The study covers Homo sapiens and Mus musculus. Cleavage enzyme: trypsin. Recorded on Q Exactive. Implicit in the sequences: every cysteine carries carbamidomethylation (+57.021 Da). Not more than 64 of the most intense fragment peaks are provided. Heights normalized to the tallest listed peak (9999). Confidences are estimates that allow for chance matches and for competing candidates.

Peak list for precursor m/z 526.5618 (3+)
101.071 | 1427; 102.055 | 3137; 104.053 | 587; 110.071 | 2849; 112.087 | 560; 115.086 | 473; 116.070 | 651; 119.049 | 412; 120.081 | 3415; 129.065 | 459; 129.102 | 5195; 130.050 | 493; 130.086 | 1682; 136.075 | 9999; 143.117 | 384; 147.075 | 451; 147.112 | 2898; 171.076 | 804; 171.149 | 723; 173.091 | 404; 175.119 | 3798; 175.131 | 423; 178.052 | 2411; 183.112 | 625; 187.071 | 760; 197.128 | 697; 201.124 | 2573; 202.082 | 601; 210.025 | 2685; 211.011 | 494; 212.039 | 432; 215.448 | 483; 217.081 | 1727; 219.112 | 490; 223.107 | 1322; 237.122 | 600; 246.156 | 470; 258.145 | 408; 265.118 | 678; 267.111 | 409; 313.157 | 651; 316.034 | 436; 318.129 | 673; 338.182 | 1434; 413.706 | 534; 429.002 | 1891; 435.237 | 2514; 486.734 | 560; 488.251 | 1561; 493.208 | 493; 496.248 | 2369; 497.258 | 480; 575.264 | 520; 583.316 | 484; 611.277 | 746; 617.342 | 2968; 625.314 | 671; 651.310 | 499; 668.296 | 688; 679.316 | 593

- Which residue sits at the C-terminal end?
  That is arginine (R).

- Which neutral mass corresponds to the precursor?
  1576.664 Da, i.e. (m/z − 1.00728) × 3.

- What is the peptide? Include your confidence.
  TDTYVTDNGDGTYR (almost certain)

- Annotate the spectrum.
  112.087 [R-NH3 immonium]; 136.075 [Y immonium]; 175.119 [y1]; 217.081 [b2]; 318.129 [b3]; 338.182 [y2]; 496.248 [y4]; 611.277 [y5]; 668.296 [y6]